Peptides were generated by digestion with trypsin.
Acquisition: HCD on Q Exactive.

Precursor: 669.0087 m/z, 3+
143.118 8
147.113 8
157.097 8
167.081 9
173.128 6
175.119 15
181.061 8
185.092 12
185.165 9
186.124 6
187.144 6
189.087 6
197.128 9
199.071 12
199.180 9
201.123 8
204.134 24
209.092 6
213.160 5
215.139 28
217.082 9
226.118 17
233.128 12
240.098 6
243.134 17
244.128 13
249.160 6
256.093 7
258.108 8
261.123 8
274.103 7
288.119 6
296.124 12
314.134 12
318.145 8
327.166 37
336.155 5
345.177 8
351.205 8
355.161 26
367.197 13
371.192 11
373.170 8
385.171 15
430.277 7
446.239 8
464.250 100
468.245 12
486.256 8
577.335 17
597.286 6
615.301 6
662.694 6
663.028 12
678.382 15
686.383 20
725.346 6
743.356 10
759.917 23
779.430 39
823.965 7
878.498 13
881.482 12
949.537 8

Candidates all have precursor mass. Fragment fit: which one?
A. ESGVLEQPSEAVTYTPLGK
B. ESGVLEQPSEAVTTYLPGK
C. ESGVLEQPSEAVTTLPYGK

The answer is ESGVLEQPSEAVTTLPYGK, option C. b and y ions that find a matching peak: 12 for A, 13 for B and 15 for C.

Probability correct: 99%
Peaks accounted for: y1 (147.11), y2 (204.13), y3 (367.20), y4 (464.25), y5 (577.34), y6 (678.38), y7 (779.43), y8 (878.50), y9 (949.54), b2 (217.08), b3 (274.10), b4 (373.17), b5 (486.26), b6 (615.30), b7 (743.36), y2-H2O (186.12), y4-H2O (446.24), b2-H2O (199.07), b3-H2O (256.09), b4-H2O (355.16), b5-H2O (468.25), b6-H2O (597.29), b7-H2O (725.35), a2 (189.09), a4 (345.18), internal GV (157.10), internal PS-H2O (167.08), internal VT-CO (173.13), internal PS (185.09), internal VL-CO (185.17), internal TL-CO (187.14), internal TL-H2O (197.13), internal VT (201.12), internal VL (213.16), internal TL (215.14), internal QP (226.12), internal PY-CO (233.13), internal EQ-H2O (240.10), internal LE (243.13), internal SGV (244.13), internal EQ (258.11), internal PY (261.12), internal SEA (288.12), internal PSE-H2O (296.12), internal PSE (314.13), internal PYG (318.15), internal LEQ (371.19), internal PSEA (385.17)